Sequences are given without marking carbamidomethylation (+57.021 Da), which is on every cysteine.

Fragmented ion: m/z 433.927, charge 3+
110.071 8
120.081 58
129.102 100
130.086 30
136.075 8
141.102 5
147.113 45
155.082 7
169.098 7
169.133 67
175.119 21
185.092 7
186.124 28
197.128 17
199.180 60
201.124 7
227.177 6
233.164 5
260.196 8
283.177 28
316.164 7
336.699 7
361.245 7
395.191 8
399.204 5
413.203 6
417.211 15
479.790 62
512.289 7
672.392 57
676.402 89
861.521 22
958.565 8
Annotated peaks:
m/z 147.11: y1
m/z 260.20: y2
m/z 361.25: y3
m/z 676.40: y6
m/z 861.52: y8
m/z 958.57: y9
m/z 479.79: y9²⁺
m/z 227.18: b2
m/z 129.10: y1-H2O
m/z 130.09: y1-NH3
m/z 199.18: a2
m/z 141.10: int(PA-CO)
m/z 155.08: int(PG)
m/z 169.10: int(PA)
m/z 186.12: int(GK)
m/z 283.18: int(PGK)
m/z 316.16: int(PAF)
m/z 417.21: int(PAFT)
m/z 120.08: imm(F)
Proposed sequence: ILDPGKPAFTLK, probability 0.99
Mods: none | Chemical formula: C62H102N14O16 | Calculated monoisotopic mass: 1298.7598 Da | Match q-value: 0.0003 | Residues whose order the peaks leave open: G5-K6, P7-F9

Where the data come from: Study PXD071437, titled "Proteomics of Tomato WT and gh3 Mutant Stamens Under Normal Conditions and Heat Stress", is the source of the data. Source species: Solanum lycopersicum. Sample conditions: strain: Micro-Tom; material: stamens from 10 mm floral buds. Digestion protease: trypsin. Instrument of acquisition: Q Exactive.